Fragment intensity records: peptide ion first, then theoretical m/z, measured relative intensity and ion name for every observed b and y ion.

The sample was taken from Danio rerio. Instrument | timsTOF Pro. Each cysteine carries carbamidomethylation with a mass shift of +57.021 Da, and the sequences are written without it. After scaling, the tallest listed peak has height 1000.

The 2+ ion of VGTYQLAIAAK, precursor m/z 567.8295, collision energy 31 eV
m/z 218.150: 125 [y2]
m/z 258.145: 54 [b3]
m/z 289.187: 337 [y3]
m/z 402.271: 408 [y4]
m/z 421.208: 60 [b4]
m/z 473.308: 1000 [y5]
m/z 549.267: 207 [b5]
m/z 586.392: 598 [y6]
m/z 714.451: 935 [y7]
m/z 733.388: 261 [b7]
m/z 846.472: 49 [b8]
m/z 877.514: 212 [y8]
m/z 978.562: 174 [y9]
m/z 988.546: 49 [b10]
m/z 1035.583: 120 [y10]

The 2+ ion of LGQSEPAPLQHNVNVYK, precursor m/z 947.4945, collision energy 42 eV
m/z 299.171: 817 [b3]
m/z 310.176: 789 [y2]
m/z 386.203: 507 [b4]
m/z 409.245: 774 [y3]
m/z 515.246: 916 [b5]
m/z 523.287: 1000 [y4]
m/z 612.299: 282 [b6]
m/z 622.356: 605 [y5]
m/z 683.336: 648 [b7]
m/z 736.399: 521 [y6]
m/z 780.389: 324 [b8]
m/z 873.458: 507 [y7]
m/z 893.473: 141 [b9]
m/z 1021.531: 296 [b10]
m/z 1211.653: 648 [y10]
m/z 1272.633: 521 [b12]
m/z 1379.743: 958 [y12]
m/z 1485.745: 310 [b14]

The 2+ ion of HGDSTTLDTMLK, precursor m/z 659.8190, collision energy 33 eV
m/z 195.088: 114 [b2]
m/z 260.197: 563 [y2]
m/z 310.115: 485 [b3]
m/z 391.237: 712 [y3]
m/z 397.147: 216 [b4]
m/z 492.285: 778 [y4]
m/z 498.194: 198 [b5]
m/z 599.242: 659 [b6]
m/z 607.312: 371 [y5]
m/z 712.326: 335 [b7]
m/z 720.396: 234 [y6]
m/z 821.444: 251 [y7]
m/z 827.353: 1000 [b8]
m/z 922.491: 299 [y8]
m/z 928.401: 299 [b9]
m/z 1009.523: 54 [y9]
m/z 1059.441: 329 [b10]
m/z 1124.550: 66 [y10]
m/z 1172.525: 341 [b11]
m/z 1181.572: 126 [y11]

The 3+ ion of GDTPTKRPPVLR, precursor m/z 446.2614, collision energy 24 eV
m/z 274.103: 99 [b3]
m/z 288.203: 340 [y2]
m/z 291.192: 274 [y5^2]
m/z 369.243: 274 [y6^2]
m/z 387.271: 127 [y3]
m/z 433.290: 443 [y7^2]
m/z 483.814: 377 [y8^2]
m/z 484.324: 52 [y4]
m/z 525.291: 354 [b10^2]
m/z 532.340: 1000 [y9^2]
m/z 581.377: 443 [y5]
m/z 581.833: 236 [b11^2]
m/z 582.864: 260 [y10^2]
m/z 640.378: 354 [y11^2]
m/z 756.400: 104 [b7]

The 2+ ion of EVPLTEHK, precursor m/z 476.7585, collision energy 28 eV
m/z 229.118: 56 [b2]
m/z 284.172: 216 [y2]
m/z 413.214: 110 [y3]
m/z 514.262: 418 [y4]
m/z 540.303: 58 [b5]
m/z 627.346: 565 [y5]
m/z 724.399: 1000 [y6]
m/z 806.404: 40 [b7]

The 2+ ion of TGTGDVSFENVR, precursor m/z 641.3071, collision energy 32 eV
m/z 260.124: 262 [b3]
m/z 274.187: 243 [y2]
m/z 317.146: 355 [b4]
m/z 388.230: 383 [y3]
m/z 432.173: 533 [b5]
m/z 517.273: 505 [y4]
m/z 531.241: 327 [b6]
m/z 664.341: 626 [y5]
m/z 751.373: 1000 [y6]
m/z 850.442: 150 [y7]
m/z 894.384: 421 [b9]
m/z 965.469: 607 [y8]
m/z 1008.427: 215 [b10]
m/z 1022.490: 196 [y9]
m/z 1123.538: 103 [y10]
m/z 1180.559: 374 [y11]

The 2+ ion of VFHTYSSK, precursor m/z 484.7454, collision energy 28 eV
m/z 234.145: 477 [y2]
m/z 247.144: 52 [b2]
m/z 321.177: 575 [y3]
m/z 384.203: 351 [b3]
m/z 484.240: 701 [y4]
m/z 485.251: 598 [b4]
m/z 585.288: 730 [y5]
m/z 648.314: 236 [b5]
m/z 722.347: 1000 [y6]
m/z 735.346: 230 [b6]
m/z 869.415: 52 [y7]

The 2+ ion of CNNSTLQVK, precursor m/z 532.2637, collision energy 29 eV
m/z 246.181: 443 [y2]
m/z 275.081: 139 [b2]
m/z 374.240: 405 [y3]
m/z 389.124: 158 [b3]
m/z 476.156: 462 [b4]
m/z 487.324: 994 [y4]
m/z 577.203: 70 [b5]
m/z 588.372: 1000 [y5]
m/z 675.404: 430 [y6]
m/z 690.288: 361 [b6]
m/z 789.446: 418 [y7]
m/z 818.346: 158 [b7]
m/z 903.489: 57 [y8]

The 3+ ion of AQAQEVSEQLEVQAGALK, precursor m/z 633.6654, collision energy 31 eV
m/z 260.197: 443 [y2]
m/z 331.234: 236 [y3]
m/z 343.713: 581 [y7^2]
m/z 388.255: 316 [y4]
m/z 399.199: 57 [b4]
m/z 459.293: 259 [y5]
m/z 464.777: 178 [y9^2]
m/z 528.241: 270 [b5]
m/z 587.351: 345 [y6]
m/z 627.310: 431 [b6]
m/z 686.378: 52 [y13^2]
m/z 686.420: 695 [y7]
m/z 714.342: 115 [b7]
m/z 815.462: 1000 [y8]
m/z 843.384: 132 [b8]
m/z 850.447: 155 [y16^2]
m/z 928.546: 253 [y9]
m/z 971.443: 512 [b9]
m/z 1056.605: 207 [y10]
m/z 1084.527: 207 [b10]
m/z 1185.647: 52 [y11]
m/z 1312.638: 75 [b12]

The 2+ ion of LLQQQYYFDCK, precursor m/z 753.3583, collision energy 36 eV
m/z 307.143: 569 [y2]
m/z 355.234: 535 [b3]
m/z 422.170: 414 [y3]
m/z 483.293: 655 [b4]
m/z 569.239: 793 [y4]
m/z 611.351: 1000 [b5]
m/z 732.302: 483 [y5]
m/z 774.414: 845 [b6]
m/z 895.365: 190 [y6]
m/z 1023.424: 500 [y7]
m/z 1151.483: 155 [y8]
m/z 1279.541: 483 [y9]

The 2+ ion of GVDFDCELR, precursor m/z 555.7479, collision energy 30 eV
m/z 272.124: 159 [b3]
m/z 288.203: 313 [y2]
m/z 417.246: 189 [y3]
m/z 419.193: 247 [b4]
m/z 534.219: 106 [b5]
m/z 577.276: 1000 [y4]
m/z 692.303: 634 [y5]
m/z 839.372: 207 [y6]
m/z 936.377: 88 [b8]
m/z 954.399: 216 [y7]

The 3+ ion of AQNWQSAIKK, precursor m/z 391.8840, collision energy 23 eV
m/z 273.684: 349 [y5^2]
m/z 275.208: 546 [y2]
m/z 314.146: 732 [b3]
m/z 388.292: 744 [y3]
m/z 430.753: 826 [y7^2]
m/z 459.329: 384 [y4]
m/z 487.775: 582 [y8^2]
m/z 500.225: 128 [b4]
m/z 546.361: 651 [y5]
m/z 551.804: 593 [y9^2]
m/z 674.420: 1000 [y6]
m/z 715.316: 233 [b6]
m/z 860.499: 116 [y7]

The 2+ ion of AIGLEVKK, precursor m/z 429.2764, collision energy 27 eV
m/z 242.150: 377 [b3]
m/z 275.208: 425 [y2]
m/z 374.276: 368 [y3]
m/z 484.277: 104 [b5]
m/z 503.319: 94 [y4]
m/z 616.403: 245 [y5]
m/z 673.424: 1000 [y6]
m/z 786.508: 264 [y7]